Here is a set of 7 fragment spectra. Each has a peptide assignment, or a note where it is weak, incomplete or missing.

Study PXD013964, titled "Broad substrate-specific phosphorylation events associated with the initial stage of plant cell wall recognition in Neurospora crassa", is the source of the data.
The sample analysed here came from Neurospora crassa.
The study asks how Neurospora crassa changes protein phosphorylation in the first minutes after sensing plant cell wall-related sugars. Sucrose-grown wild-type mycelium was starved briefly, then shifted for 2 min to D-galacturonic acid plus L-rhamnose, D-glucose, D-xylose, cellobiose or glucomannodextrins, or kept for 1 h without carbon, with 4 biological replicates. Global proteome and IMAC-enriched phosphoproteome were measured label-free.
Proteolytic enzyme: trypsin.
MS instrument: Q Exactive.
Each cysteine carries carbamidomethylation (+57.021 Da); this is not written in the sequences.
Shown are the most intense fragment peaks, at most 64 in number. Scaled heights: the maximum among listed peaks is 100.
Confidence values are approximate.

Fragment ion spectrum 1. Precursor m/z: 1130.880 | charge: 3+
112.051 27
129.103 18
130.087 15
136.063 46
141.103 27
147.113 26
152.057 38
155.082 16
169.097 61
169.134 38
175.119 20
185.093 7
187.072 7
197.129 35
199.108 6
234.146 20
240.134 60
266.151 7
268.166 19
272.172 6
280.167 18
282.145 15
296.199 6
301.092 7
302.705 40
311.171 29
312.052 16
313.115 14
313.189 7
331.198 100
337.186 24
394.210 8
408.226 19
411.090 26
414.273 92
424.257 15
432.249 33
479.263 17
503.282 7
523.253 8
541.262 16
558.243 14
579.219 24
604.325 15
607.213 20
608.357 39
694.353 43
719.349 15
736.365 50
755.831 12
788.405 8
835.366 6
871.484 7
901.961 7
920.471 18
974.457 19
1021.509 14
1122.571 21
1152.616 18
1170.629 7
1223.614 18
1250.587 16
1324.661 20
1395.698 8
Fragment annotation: y1-18 = 129.10; y1-17 = 130.09; y1 = 147.11; y2 = 234.15; internal APA = 240.13; internal PAP = 266.15; internal APV = 268.17; internal PVV = 296.20; internal APAA = 311.17; b3-98 = 313.12; y3-18 = 313.19; y3 = 331.20; internal PAPA = 337.19; internal PAPAA = 408.23; b3 = 411.09; internal PVVQ = 424.26; y4 = 432.25; internal PAPAAA = 479.26; y5 = 503.28; a5 = 579.22; y6 = 604.33; b5 = 607.21; b7-98 = 736.37; y19^2 = 901.96; y9 = 920.47; y10 = 1021.51; y11 = 1122.57; y12 = 1223.61; y13 = 1324.66; y14 = 1395.70
Interpretation: NDT[Phospho]PVVQPTTSTAPVPAPAAATTTTTNTTATPSK
Certainty: 90%
Chemical formula: C140H233N38O57P
Matched intensity: 47%
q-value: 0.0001
Protein's organism: Neurospora crassa

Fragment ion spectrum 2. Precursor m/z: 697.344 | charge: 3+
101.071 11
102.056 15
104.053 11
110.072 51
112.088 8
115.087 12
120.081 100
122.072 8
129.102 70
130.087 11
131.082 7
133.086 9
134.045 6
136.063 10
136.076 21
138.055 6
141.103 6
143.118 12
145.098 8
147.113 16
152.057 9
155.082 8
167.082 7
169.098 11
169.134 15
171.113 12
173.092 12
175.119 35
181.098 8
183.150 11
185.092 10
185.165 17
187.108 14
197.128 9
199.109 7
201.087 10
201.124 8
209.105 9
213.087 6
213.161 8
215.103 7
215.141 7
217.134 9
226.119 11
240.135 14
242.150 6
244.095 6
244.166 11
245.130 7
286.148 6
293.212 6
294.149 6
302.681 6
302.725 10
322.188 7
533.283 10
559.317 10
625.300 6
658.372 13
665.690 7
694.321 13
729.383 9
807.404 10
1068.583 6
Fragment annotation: imm Q = 101.07; imm E = 102.06; imm M = 104.05; imm H = 110.07; imm F = 120.08; y1-18 = 129.10; y1-17 = 130.09; y1 = 147.11; b2 = 209.11; y2 = 294.15; b3 = 322.19; b6 = 694.32; b7 = 807.40
Interpretation: AHIDQELPFMATESILM[Oxidation]K
Certainty: 75%
Runners-up: AHIDQELPFM[Oxidation]ATESILMK (confidence 15%)
Protein's organism: Neurospora crassa

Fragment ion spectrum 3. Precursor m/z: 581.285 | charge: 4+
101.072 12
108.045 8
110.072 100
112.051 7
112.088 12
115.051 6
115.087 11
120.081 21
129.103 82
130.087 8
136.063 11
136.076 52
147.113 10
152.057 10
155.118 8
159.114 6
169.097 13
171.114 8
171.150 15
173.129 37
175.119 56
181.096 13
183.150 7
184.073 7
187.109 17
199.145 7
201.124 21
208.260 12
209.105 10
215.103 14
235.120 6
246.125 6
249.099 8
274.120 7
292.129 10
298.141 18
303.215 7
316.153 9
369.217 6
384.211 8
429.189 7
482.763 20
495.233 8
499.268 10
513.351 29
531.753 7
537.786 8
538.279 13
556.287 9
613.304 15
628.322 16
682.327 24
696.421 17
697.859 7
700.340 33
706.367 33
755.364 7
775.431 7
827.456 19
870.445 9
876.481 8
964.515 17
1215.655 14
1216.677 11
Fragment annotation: imm Q = 101.07; imm H = 110.07; imm R-17 = 112.09; internal GG = 115.05; imm Y = 136.08; internal LG = 171.11; internal SL-28 = 173.13; y1 = 175.12; internal SL = 201.12; internal YQ = 292.13; y2 = 303.22; internal YQH = 429.19; y8-98^2 = 482.76; b7 = 499.27; y4 = 513.35; y8^2 = 531.75; b8-18 = 538.28; b8 = 556.29; b9 = 613.30; y10-98^2 = 628.32; b10-18 = 682.33; y6-98 = 696.42; b10 = 700.34; y12-98^2 = 706.37; y12^2 = 755.36; y7-98 = 827.46; b12 = 870.45; y8-98 = 964.52
Interpretation: KAAGGGGGGSLGVYQHMNS[Phospho]PLKR
Certainty: 99%
Chemical formula: C95H157N32O32PS
Matched intensity: 59%
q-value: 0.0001
Protein's organism: Neurospora crassa

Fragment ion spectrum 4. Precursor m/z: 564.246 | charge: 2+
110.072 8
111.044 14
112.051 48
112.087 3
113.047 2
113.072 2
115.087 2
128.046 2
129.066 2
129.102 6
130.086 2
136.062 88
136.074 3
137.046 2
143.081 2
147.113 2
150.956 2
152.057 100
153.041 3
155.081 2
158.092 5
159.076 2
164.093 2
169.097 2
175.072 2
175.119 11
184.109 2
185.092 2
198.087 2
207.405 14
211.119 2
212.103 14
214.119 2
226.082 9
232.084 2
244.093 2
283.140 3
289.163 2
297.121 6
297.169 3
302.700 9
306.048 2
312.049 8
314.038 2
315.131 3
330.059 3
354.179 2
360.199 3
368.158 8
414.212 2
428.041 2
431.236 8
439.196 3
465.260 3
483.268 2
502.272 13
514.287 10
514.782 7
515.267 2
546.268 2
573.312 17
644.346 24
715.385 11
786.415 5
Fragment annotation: imm R-17 = 112.09; y1-17 = 158.09; b2 = 175.07; y1 = 175.12; internal AAA = 214.12; b3-98 = 244.09; y3 = 289.16; b4-98 = 315.13; y4 = 360.20; y5-17 = 414.21; y5 = 431.24; y6 = 502.27; y7 = 573.31; y8 = 644.35; y9 = 715.39; y10 = 786.42
Interpretation: SSS[Phospho]AAAAAAAGGR
Certainty: 85%
Runners-up: S[Phospho]SSAAAAAAAGGR (confidence 10%)
Chemical formula: C40H71N16O20P
Matched intensity: 21%
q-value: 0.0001
Protein's organism: Neurospora crassa

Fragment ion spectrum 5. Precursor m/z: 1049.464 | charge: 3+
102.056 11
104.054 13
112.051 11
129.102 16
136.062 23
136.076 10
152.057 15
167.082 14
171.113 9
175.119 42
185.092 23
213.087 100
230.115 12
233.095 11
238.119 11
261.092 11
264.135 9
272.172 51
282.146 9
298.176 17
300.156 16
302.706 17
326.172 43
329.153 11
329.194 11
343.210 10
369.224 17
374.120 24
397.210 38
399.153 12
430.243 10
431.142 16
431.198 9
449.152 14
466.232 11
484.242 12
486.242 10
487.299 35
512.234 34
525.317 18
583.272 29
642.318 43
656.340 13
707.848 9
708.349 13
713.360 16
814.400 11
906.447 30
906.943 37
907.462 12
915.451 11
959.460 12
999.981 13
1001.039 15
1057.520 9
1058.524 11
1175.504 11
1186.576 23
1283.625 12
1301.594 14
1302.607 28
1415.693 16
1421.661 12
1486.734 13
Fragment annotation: a1 = 102.06; imm M = 104.05; y1 = 175.12; a2 = 233.10; b2 = 261.09; internal SPP-18 = 264.14; y2 = 272.17; internal SPP = 282.15; y3 = 343.21; b3-18 = 374.12; y4 = 430.24; b4-18 = 431.14; b4 = 449.15; y13^2 = 642.32; y6 = 656.34; y7 = 713.36; y8 = 814.40; y9 = 915.45; y12 = 1186.58; y13 = 1283.63
Interpretation: EMMGIPT[Phospho]TTTTTAATTSSPPSSTTGPESAPR
Certainty: 20%
Runners-up: EMMGIPTTTTTTAATTSS[Phospho]PPSSTTGPESAPR (confidence 15%); EMMGIPTTT[Phospho]TTTAATTSSPPSSTTGPESAPR (confidence 10%); EMMGIPTT[Phospho]TTTTAATTSSPPSSTTGPESAPR (confidence 5%)

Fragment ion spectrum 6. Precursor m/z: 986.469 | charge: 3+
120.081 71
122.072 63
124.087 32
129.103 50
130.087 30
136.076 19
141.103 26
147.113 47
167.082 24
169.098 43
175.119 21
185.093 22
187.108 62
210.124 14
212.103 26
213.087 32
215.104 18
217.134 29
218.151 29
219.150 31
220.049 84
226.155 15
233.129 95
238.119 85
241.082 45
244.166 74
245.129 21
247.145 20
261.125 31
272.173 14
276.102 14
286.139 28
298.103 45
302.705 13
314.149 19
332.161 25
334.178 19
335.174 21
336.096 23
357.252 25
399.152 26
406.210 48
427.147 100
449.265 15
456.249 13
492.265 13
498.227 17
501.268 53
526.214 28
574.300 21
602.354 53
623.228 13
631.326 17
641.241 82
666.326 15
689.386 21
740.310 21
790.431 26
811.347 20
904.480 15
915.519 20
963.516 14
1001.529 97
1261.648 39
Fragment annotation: imm F = 120.08; y1-18 = 129.10; y1-17 = 130.09; imm Y = 136.08; y1 = 147.11; y2 = 218.15; a2 = 219.15; b2 = 247.15; internal TSP = 286.14; internal SPF-18 = 314.15; internal SPF = 332.16; b3 = 334.18; internal PAS[Phospho] = 336.10; internal PSSLA = 456.25; y10-18^2 = 492.27; y10^2 = 501.27; y6 = 602.35; y12^2 = 631.33; y7 = 689.39; y8 = 790.43; y9 = 904.48; y10 = 1001.53; y12 = 1261.65
Interpretation: FVSPFSTTGTPAPAS[Phospho]PAPYPNTSPSSLAK
Certainty: 40%
Runners-up: FVSPFSTTGT[Phospho]PAPASPAPYPNTSPSSLAK (confidence 25%); FVSPFS[Phospho]TTGTPAPASPAPYPNTSPSSLAK (confidence 10%); FVSPFST[Phospho]TGTPAPASPAPYPNTSPSSLAK (confidence 5%)

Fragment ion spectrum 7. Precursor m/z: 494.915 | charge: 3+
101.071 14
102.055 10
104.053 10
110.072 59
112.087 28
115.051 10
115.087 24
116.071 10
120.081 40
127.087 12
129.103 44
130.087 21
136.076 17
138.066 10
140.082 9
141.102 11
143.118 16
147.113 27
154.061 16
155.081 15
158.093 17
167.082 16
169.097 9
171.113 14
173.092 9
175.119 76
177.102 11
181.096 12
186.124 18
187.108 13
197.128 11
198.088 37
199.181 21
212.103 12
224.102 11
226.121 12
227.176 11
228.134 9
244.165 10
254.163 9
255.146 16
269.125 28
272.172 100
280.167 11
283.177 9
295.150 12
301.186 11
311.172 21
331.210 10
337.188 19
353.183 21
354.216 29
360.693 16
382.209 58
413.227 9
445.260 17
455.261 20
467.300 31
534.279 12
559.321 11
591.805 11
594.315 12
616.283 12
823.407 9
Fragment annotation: imm R-17 = 112.09; y1-17 = 158.09; y1 = 175.12; y5^2 = 280.17; y3 = 331.21; y5 = 559.32
Interpretation: RTPSIS[Phospho]TTDLVGR
Certainty: 20%
Runners-up: RTPSIST[Phospho]TDLVGR (confidence 10%); RTPS[Phospho]ISTTDLVGR (confidence 5%); RT[Phospho]PSISTTDLVGR (confidence 5%)